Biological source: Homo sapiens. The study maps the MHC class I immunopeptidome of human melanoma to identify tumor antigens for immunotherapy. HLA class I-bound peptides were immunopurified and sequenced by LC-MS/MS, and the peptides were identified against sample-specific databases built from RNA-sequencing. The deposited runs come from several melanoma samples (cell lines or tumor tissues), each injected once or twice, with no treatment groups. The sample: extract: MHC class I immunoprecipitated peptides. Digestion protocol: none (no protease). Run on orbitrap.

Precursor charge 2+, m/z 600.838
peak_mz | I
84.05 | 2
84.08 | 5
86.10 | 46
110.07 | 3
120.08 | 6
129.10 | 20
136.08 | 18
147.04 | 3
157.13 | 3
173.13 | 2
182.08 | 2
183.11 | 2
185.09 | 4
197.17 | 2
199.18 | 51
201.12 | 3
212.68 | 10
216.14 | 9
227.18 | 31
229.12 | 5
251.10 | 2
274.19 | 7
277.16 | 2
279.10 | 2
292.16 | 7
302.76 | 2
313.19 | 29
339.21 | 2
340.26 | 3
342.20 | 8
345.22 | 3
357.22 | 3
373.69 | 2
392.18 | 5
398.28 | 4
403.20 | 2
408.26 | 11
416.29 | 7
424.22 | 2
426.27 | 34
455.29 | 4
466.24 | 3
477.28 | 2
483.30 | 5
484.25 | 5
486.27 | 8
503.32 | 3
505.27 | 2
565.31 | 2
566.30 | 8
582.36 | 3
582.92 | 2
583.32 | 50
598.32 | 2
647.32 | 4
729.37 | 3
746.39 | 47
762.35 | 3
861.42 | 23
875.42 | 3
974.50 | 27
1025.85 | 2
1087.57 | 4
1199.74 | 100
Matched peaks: 274.19 [y2+], 486.27 [y4+], 583.32 [y5+], 292.16 [y5++], 746.39 [y6+], 373.69 [y6++], 861.42 [y7+], 974.50 [y8+], 1087.57 [y9+], 227.18 [b2+], 340.26 [b3+], 455.29 [b4+], 565.31 [y5-H2O+], 566.30 [y5-NH3+], 729.37 [y6-NH3+], 199.18 [a2+], 201.12 [int(LD-CO)], 229.12 [int(LD)], 251.10 [int(DY-CO)], 279.10 [int(DY)], 342.20 [int(LLD)], 392.18 [int(LDY)], 466.24 [int(PPDR)], 505.27 [int(LLDY)], 86.10 [immonium L/I], 136.08 [immonium Y]
Top candidate: LLLDYPPDRV, probability 0.99
Chemical formula: C56H89N13O16; Monoisotopic mass: 1199.6550 Da; Explained intensity: 55%; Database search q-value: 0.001; Species: Homo sapiens